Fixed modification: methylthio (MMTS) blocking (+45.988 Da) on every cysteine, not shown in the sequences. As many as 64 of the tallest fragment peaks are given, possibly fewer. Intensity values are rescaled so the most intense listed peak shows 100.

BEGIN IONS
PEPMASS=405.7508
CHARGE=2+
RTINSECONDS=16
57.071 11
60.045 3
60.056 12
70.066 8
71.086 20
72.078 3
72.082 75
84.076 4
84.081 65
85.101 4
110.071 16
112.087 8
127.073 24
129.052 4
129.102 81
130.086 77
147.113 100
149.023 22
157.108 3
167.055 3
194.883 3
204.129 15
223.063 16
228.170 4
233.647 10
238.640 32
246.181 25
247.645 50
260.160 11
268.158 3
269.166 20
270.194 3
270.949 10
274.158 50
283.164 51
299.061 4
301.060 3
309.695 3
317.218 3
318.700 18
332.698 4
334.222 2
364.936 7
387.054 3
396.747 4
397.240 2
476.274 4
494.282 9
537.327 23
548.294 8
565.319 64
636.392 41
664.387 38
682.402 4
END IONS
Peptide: RIHSAVK, probability 90%
Bond coverage: 4 of 6
From protein: Large ribosomal subunit protein mL62 (MRPL58, Q14197)
Location: 192-198
Organism: Homo sapiens
Residues the ladder does not order: R1-I2, H3-S4
Ions assigned: 60.045 immonium S; 72.082 immonium V; 84.081 immonium K-NH3; 110.071 immonium H; 112.087 immonium R-NH3; 129.102 y1-H2O; 130.086 y1-NH3; 147.113 y1; 228.170 y2-H2O; 238.640 b4-H2O^2; 246.181 y2; 247.645 b4^2; 270.194 b2; 274.158 b5-H2O^2; 283.164 b5^2; 317.218 y3; 332.698 b6^2; 396.747 prec-H2O^2; 397.240 prec-NH3^2; 476.274 b4-H2O; 494.282 b4; 537.327 a5; 548.294 b5-NH3; 565.319 b5; 636.392 a6; 664.387 b6

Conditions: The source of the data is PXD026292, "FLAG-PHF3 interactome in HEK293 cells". The sample was taken from Homo sapiens. Recorded for this sample: strain: HEK293T; material: cells (anti-FLAG immunoprecipitate); treatment: empty vector control; time: 48 h after transfection; extract: glycine eluate, trypsin digest. Protease: trypsin. Mass spectrometer: Q Exactive. Fragmentation method: HCD.